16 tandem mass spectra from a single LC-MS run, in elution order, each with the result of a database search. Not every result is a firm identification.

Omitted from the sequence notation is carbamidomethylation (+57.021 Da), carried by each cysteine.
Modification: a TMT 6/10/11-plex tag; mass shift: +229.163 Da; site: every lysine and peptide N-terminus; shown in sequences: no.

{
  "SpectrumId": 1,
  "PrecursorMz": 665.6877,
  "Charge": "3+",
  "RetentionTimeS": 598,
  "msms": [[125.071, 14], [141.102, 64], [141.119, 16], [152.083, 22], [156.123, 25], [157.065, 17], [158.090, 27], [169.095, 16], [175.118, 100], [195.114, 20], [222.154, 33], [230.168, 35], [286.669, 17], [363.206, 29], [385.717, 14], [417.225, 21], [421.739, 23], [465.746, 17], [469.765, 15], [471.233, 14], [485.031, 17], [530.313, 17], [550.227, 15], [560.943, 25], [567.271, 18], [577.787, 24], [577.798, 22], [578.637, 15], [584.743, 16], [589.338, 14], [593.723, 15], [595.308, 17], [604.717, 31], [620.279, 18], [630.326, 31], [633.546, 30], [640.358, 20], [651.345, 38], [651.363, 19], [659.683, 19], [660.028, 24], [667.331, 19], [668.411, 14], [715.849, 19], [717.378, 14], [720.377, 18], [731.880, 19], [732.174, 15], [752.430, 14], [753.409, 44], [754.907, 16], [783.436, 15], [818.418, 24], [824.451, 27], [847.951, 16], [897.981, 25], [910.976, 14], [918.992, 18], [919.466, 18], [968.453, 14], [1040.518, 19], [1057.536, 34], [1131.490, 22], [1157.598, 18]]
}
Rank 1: unassigned

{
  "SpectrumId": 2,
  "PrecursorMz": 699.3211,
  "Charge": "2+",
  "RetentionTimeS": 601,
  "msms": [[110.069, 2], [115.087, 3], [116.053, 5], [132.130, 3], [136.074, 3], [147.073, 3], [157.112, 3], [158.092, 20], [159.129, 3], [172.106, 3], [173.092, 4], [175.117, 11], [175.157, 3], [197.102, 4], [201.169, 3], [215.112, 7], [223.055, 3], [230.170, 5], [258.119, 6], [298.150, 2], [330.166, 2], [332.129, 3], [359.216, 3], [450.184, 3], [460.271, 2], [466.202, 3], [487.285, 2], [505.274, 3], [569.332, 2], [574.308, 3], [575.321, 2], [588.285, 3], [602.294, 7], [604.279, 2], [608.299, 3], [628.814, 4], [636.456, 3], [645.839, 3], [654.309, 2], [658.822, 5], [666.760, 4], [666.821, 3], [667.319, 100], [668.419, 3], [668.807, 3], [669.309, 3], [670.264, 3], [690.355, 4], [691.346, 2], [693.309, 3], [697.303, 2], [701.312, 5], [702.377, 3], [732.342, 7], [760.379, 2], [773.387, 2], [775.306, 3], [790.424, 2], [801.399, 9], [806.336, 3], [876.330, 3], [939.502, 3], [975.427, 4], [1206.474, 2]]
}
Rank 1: EQDGAAMSM[Oxidation]GR [moderate]; or EQDGAAM[Oxidation]SMGR [very low]
The site of the modification is ambiguous.
Fragment annotation, taking the likeliest candidate: y1 = 175.117 | y4 = 466.202 | b1 = 359.216 | b3 = 602.294 | b6 = 801.399 | y1-NH3 = 158.092 | y2-NH3 = 215.112 | y6-CH4SO = 604.279 | y8-CH4SO = 732.342 | y10-CH4SO = 975.427 | b10-NH3 = 1206.474 | a3 = 574.308 | p-CH4SO²⁺ = 667.319 | cleaved tag = 230.170

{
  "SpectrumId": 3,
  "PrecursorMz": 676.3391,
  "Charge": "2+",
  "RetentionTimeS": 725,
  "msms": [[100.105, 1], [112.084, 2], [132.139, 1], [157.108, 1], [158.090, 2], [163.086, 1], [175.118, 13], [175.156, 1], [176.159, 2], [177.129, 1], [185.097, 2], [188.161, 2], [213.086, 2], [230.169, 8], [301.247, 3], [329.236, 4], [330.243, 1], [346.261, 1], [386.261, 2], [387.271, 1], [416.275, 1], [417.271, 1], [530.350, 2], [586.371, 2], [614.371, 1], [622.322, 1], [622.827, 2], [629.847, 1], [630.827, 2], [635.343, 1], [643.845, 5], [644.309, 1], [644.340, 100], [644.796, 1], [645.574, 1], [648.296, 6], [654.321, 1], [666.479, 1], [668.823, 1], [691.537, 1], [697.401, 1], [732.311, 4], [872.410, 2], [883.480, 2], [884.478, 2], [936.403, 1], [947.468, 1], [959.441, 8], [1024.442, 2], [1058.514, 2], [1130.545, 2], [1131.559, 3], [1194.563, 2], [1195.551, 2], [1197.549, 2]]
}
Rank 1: VSPTM[Oxidation]GETER [moderate]
Fragment annotation: y1 = 175.118 | y8 = 936.403 | b1 = 329.236 | b2 = 416.275 | b4 = 614.371 | b7 = 947.468 | y1-H2O = 157.108 | y1-NH3 = 158.090 | y8-CH4SO = 872.410 | y9-CH4SO = 959.441 | b5-CH4SO = 697.401 | a1 = 301.247 | a4 = 586.371 | p-CH4SO²⁺ = 644.340 | cleaved tag = 230.169

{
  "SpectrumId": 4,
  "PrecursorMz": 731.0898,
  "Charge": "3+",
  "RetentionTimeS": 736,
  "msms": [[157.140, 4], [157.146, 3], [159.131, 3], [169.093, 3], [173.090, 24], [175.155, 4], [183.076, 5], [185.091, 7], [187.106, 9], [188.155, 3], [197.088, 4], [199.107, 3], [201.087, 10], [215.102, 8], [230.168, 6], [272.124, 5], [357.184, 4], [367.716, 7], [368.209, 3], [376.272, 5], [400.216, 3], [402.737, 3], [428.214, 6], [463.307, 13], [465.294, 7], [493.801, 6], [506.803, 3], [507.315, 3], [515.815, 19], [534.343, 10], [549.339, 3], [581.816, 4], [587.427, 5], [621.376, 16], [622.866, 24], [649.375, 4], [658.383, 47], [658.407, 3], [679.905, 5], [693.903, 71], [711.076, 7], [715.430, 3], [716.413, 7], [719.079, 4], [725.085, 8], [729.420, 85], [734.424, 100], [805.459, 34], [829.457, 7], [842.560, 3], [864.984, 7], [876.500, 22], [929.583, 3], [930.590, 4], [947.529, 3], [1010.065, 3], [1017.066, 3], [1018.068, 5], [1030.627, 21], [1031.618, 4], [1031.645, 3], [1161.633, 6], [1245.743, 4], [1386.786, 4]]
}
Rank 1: LERGLLSQLM[Oxidation]PSSTGK [very low]
Fragment annotation: y1 = 376.272 | y3 = 534.343 | y4 = 621.376 | y6 = 805.459 | b10 = 1386.786 | b10²⁺ = 693.903 | b13²⁺ = 829.457 | p-H2O³⁺ = 725.085 | internal PSS = 272.124 | cleaved tag = 230.168

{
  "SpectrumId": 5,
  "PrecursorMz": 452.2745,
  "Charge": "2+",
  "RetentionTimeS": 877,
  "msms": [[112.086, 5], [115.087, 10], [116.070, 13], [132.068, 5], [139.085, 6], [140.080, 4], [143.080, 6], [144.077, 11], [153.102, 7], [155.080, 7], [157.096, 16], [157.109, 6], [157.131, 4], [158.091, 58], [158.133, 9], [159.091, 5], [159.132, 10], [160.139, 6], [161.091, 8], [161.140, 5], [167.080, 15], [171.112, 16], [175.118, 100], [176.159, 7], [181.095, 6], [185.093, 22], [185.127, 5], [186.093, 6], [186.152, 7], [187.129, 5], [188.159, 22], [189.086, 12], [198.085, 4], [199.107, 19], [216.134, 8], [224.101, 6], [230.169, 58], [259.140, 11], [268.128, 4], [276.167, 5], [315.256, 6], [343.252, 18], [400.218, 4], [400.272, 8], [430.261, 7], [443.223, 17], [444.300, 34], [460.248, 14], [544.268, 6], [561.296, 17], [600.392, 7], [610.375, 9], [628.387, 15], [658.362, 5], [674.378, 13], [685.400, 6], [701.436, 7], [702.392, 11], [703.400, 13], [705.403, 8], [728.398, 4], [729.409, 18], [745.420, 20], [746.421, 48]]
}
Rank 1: not identified

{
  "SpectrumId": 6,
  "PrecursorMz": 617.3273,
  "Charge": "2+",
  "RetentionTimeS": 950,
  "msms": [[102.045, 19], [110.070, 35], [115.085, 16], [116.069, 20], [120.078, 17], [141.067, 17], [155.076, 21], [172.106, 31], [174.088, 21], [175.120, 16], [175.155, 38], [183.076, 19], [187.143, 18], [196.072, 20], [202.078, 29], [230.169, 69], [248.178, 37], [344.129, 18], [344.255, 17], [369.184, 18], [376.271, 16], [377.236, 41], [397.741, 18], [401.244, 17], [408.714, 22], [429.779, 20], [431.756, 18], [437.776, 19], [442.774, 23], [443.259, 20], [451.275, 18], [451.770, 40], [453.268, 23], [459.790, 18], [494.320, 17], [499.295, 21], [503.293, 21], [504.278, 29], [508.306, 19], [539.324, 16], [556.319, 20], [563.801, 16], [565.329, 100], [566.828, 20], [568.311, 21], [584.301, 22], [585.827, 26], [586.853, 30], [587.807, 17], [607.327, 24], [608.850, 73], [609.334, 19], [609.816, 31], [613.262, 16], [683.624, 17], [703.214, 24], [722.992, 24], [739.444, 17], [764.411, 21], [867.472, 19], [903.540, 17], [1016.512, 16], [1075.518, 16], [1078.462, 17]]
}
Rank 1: unknown

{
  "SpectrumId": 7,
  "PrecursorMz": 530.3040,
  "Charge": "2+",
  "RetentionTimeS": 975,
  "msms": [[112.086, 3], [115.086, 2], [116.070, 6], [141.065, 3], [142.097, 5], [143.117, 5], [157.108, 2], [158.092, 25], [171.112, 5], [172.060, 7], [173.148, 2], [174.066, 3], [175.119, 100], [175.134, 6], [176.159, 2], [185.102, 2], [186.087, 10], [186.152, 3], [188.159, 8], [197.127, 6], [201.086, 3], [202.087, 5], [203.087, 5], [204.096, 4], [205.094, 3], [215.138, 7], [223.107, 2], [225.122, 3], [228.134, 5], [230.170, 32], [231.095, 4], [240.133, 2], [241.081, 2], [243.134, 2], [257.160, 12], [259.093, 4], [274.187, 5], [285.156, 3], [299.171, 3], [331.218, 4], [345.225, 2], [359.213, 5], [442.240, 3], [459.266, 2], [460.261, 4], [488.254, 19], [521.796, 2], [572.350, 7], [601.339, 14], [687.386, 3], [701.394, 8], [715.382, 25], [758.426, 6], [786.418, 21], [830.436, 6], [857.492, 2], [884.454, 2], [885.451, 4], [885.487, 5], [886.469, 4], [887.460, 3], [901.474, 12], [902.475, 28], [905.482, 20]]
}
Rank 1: EEINAVR [high]
Mass error: +1.1 ppm
Intensity explained: 67%
Backbone bonds with an ion: 6 of 6
Fragment annotation: y1 = 175.119 | y2 = 274.187 | y3 = 345.225 | y4 = 459.266 | y5 = 572.350 | y6 = 701.394 | b1 = 359.213 | b2 = 488.254 | b3 = 601.339 | b4 = 715.382 | b5 = 786.418 | b6 = 885.487 | y1-H2O = 157.108 | y1-NH3 = 158.092 | y2-NH3 = 257.160 | y4-NH3 = 442.240 | a1 = 331.218 | a2 = 460.261 | a4 = 687.386 | a5 = 758.426 | a6 = 857.492 | internal AV-CO = 143.117 | internal AV = 171.112 | internal NA = 186.087 | internal EI-CO = 215.138 | internal EI-H2O = 225.122 | internal IN = 228.134 | internal EI = 243.134 | internal NAV = 285.156 | internal INA = 299.171 | immonium R-NH3 = 112.086 | cleaved tag = 230.170

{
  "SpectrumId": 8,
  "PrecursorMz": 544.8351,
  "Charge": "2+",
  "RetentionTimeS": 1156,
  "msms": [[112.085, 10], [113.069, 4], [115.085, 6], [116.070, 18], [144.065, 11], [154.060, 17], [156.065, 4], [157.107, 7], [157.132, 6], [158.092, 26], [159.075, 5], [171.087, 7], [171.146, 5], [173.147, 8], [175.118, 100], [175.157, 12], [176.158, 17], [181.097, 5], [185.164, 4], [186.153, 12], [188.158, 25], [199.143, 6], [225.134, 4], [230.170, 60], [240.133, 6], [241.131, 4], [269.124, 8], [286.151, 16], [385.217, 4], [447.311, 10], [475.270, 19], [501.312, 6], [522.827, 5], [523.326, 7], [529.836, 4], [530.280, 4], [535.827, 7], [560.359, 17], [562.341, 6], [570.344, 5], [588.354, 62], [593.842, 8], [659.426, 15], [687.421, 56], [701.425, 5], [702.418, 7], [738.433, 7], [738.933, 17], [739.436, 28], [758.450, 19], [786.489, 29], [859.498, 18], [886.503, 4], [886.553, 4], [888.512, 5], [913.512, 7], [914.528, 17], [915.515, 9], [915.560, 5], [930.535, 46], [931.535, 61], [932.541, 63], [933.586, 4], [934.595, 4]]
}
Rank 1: TGSLVVQR [high]
Mass error: +0.4 ppm
Intensity explained: 46%
Backbone bonds with an ion: 7 of 7
Fragment annotation: y1 = 175.118 | y4 = 501.312 | y6 = 701.425 | y7 = 758.450 | b3 = 475.270 | b4 = 588.354 | b5 = 687.421 | b6 = 786.489 | y1-H2O = 157.107 | y1-NH3 = 158.092 | y2-NH3 = 286.151 | y3-NH3 = 385.217 | b4-H2O = 570.344 | a4 = 560.359 | a5 = 659.426 | p-H2O²⁺ = 535.827 | immonium R-NH3 = 112.085 | cleaved tag = 230.170

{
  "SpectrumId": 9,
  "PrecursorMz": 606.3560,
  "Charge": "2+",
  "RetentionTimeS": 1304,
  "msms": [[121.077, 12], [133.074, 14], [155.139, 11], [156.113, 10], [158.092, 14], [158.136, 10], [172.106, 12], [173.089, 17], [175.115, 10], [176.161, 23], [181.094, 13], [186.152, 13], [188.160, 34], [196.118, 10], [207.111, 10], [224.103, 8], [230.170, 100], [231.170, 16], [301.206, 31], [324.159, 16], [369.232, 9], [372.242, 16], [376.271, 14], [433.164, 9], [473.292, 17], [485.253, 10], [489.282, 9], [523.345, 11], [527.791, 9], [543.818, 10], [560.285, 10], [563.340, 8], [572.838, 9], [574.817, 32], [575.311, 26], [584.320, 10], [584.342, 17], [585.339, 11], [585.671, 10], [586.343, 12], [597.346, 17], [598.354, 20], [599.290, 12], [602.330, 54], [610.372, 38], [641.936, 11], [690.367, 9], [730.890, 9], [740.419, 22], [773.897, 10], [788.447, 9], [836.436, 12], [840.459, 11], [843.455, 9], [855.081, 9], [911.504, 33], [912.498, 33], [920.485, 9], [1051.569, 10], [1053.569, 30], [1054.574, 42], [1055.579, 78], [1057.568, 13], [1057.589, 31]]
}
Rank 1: AATESFK [moderate]
Fragment annotation: y1 = 376.271 | y2 = 523.345 | y3 = 610.372 | y5 = 840.459 | y6 = 911.504 | b1 = 301.206 | b2 = 372.242 | b3 = 473.292 | b4 = 602.330 | b6 = 836.436 | b4-H2O = 584.320 | p-H2O²⁺ = 597.346 | cleaved tag = 230.170

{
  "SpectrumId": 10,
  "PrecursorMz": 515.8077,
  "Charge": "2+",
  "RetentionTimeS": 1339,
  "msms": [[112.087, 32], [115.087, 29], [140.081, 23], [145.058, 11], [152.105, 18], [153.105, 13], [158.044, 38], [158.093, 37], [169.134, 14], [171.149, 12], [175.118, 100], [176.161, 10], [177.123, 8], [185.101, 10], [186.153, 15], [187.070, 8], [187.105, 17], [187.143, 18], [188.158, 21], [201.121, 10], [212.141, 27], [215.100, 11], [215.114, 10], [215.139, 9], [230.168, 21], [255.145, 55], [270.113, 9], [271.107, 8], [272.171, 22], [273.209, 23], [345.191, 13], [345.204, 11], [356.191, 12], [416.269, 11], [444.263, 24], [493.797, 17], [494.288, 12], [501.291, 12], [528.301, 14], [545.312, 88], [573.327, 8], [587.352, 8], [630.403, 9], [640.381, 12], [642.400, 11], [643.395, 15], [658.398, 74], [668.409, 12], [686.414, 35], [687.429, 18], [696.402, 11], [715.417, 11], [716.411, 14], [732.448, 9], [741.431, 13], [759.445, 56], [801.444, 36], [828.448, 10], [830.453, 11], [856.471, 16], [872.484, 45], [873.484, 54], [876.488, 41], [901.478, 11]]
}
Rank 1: DVTLTPR [moderate]
Fragment annotation: y1 = 175.118 | y2 = 272.171 | y5 = 587.352 | y6 = 686.414 | b1 = 345.204 | b2 = 444.263 | b3 = 545.312 | b4 = 658.398 | b5 = 759.445 | y1-NH3 = 158.093 | y2-NH3 = 255.145 | y3-NH3 = 356.191 | y6-H2O = 668.409 | b4-H2O = 640.381 | b5-H2O = 741.431 | a2 = 416.269 | a4 = 630.403 | internal TL-CO = 187.143 | internal VT = 201.121 | internal TL = 215.139 | immonium R-NH3 = 112.087 | cleaved tag = 230.168

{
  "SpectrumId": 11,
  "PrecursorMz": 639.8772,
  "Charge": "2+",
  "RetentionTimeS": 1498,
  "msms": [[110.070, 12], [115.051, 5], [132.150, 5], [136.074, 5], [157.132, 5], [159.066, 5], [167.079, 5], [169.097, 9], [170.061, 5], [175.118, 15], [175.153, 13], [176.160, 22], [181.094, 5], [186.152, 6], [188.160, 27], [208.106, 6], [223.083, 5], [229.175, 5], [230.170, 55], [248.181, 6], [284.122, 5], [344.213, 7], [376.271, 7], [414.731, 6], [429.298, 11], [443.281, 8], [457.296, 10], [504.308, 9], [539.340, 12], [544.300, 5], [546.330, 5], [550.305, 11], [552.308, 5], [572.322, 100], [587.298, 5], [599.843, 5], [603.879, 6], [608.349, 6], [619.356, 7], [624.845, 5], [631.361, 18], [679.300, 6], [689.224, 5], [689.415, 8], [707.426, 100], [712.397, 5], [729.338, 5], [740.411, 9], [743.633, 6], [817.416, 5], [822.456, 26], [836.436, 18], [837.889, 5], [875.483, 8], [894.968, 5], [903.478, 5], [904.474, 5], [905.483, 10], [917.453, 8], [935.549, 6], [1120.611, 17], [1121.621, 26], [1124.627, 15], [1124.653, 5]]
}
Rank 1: NIDPAYK [low]
Fragment annotation: y1 = 376.271 | y2 = 539.340 | y4 = 707.426 | y5 = 822.456 | y6 = 935.549 | b1 = 344.213 | b2 = 457.296 | b3 = 572.322 | b5 = 740.411 | b6 = 903.478 | y4-H2O = 689.415 | a2 = 429.298 | a6 = 875.483 | p-NH3²⁺ = 631.361 | internal PA = 169.097 | internal DPA = 284.122 | immonium Y = 136.074 | cleaved tag = 230.170 | b6 isotope = 904.474

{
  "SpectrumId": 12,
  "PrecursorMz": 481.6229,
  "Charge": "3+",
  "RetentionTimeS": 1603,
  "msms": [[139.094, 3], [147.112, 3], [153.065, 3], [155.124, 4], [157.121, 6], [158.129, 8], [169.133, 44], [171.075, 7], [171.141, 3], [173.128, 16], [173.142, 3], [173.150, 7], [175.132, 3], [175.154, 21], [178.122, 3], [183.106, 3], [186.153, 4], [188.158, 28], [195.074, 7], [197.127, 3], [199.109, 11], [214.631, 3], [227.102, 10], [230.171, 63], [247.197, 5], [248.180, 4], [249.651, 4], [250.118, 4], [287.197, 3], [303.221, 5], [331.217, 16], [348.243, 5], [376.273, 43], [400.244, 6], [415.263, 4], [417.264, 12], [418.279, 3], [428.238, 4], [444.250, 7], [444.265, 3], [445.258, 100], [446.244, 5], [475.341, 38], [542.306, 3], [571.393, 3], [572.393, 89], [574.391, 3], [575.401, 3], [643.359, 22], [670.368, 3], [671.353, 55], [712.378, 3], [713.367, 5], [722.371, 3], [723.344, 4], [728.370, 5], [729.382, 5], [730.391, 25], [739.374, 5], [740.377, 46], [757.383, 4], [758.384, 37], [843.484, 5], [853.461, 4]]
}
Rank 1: TNPESIPVK [very high]
Mass error: -5.4 ppm
Intensity explained: 72%
Backbone bonds with an ion: 8 of 8
Fragment annotation: y1 = 376.273 | y2 = 475.341 | y3 = 572.393 | b1 = 331.217 | b2 = 445.258 | b3 = 542.306 | b4 = 671.353 | b5 = 758.384 | b5-H2O = 740.377 | b6-H2O = 853.461 | a1 = 303.221 | a2 = 417.264 | a4 = 643.359 | a5 = 730.391 | internal PV-CO = 169.133 | internal PV = 197.127 | internal PE-CO = 199.109 | internal PE = 227.102 | cleaved tag = 230.171

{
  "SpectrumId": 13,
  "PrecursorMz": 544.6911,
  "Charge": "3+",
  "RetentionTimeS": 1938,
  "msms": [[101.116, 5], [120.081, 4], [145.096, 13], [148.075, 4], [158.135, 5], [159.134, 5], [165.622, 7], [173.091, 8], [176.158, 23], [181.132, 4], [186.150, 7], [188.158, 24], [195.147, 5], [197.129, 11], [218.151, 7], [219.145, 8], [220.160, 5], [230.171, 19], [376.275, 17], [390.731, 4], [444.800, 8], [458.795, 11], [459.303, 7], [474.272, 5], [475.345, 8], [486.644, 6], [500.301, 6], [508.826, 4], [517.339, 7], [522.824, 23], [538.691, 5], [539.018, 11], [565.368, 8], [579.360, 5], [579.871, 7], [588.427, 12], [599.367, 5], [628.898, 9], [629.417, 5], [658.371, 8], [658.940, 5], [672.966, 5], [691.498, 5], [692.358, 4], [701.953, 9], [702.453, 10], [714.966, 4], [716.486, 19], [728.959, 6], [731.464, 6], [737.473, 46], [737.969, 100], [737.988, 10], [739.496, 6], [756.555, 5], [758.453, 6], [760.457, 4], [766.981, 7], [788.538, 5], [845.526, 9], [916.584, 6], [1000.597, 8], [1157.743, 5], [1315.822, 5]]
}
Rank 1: SKLEQLVK [moderate]
Fragment annotation: y1 = 376.275 | y2 = 475.345 | y3 = 588.427 | y4 = 716.486 | y5 = 845.526 | b4 = 916.584 | b4²⁺ = 458.795 | b5²⁺ = 522.824 | b6²⁺ = 579.360 | b7²⁺ = 628.898 | p-H2O³⁺ = 538.691 | p-NH3³⁺ = 539.018 | cleaved tag = 230.171

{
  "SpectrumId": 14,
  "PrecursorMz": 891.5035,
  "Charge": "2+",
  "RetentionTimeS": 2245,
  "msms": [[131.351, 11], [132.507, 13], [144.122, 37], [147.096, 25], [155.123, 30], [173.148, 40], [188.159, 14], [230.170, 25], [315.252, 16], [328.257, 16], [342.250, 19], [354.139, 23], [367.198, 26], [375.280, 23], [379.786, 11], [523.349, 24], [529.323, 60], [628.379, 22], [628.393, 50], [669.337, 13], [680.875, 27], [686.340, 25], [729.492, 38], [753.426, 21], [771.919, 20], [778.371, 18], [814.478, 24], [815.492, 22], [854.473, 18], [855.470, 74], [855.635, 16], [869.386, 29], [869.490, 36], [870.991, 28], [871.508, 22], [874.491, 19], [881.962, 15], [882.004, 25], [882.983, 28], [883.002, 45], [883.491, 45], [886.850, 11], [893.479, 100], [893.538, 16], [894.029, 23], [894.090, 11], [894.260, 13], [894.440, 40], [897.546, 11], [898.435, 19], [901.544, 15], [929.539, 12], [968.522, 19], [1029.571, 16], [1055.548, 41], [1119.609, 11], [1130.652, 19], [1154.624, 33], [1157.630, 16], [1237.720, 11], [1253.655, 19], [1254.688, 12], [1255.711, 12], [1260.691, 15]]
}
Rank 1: VAEVVSNTTEFK [moderate]
Fragment annotation: y2 = 523.349 | y4 = 753.426 | y5 = 854.473 | y6 = 968.522 | y7 = 1055.548 | y8 = 1154.624 | b3 = 529.323 | b4 = 628.393 | b6 = 814.478 | b8 = 1029.571 | p-NH3²⁺ = 883.002 | cleaved tag = 230.170

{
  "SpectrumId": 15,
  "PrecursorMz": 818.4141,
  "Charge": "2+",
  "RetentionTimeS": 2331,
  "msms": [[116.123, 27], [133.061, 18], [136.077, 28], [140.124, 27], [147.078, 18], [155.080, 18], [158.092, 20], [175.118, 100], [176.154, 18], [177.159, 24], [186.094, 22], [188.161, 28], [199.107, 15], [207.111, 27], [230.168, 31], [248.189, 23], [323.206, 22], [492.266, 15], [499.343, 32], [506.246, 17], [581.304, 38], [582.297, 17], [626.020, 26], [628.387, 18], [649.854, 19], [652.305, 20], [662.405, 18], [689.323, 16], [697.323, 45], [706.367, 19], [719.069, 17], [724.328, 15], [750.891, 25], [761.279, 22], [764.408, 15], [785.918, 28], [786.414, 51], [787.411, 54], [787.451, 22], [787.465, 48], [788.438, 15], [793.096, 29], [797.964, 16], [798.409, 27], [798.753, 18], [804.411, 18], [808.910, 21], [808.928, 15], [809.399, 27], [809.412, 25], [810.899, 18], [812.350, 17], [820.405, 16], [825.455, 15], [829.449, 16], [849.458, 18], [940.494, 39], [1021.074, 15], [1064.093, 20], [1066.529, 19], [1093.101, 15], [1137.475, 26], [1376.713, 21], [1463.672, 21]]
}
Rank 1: LGVYYDDTSFAR [moderate]
Fragment annotation: y1 = 175.118 | y5 = 581.304 | y9 = 1137.475 | b3 = 499.343 | b4 = 662.405 | b5 = 825.455 | b6 = 940.494 | y1-NH3 = 158.092 | p-H2O²⁺ = 809.412 | immonium Y = 136.077 | cleaved tag = 230.168

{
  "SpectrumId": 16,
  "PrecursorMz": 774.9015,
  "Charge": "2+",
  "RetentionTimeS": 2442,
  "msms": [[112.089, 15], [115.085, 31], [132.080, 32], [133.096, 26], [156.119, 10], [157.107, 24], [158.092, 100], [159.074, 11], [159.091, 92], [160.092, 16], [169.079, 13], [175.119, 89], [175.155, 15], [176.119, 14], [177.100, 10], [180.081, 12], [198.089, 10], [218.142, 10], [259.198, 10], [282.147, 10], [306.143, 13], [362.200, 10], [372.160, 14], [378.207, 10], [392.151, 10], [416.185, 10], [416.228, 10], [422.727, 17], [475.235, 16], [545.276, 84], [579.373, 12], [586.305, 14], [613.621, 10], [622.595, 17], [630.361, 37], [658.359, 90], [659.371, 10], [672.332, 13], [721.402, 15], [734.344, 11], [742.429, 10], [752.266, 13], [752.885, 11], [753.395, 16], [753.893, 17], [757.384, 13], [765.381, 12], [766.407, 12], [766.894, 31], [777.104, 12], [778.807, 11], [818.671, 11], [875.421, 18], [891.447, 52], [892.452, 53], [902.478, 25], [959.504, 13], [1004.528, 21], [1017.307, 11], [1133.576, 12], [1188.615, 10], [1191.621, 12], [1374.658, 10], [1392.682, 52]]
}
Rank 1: GEELPFGTQWR [high]
Mass error: -3.3 ppm
Intensity explained: 51%
Backbone bonds with an ion: 7 of 10
Fragment annotation: y1 = 175.119 | y7 = 891.447 | y8 = 1004.528 | y9 = 1133.576 | b2 = 416.228 | b3 = 545.276 | b4 = 658.359 | b6 = 902.478 | b7 = 959.504 | b9 = 1188.615 | y1-H2O = 157.107 | y1-NH3 = 158.092 | a1 = 259.198 | a4 = 630.361 | internal FGT = 306.143 | immonium W = 159.091 | y7 isotope = 892.452

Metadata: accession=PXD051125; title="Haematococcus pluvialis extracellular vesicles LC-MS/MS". Sample details: organism: Haematococcus pluvialis; material: extracellular vesicles from culture medium; treatment: high light (350 µmol/m2/s) and sodium acetate (45 mM) stress; extract: exosome protein extraction kit, tryptic peptides; method: TMT labelling, HPLC fractionation, LC-MS/MS. Enzyme used for proteolysis: trypsin.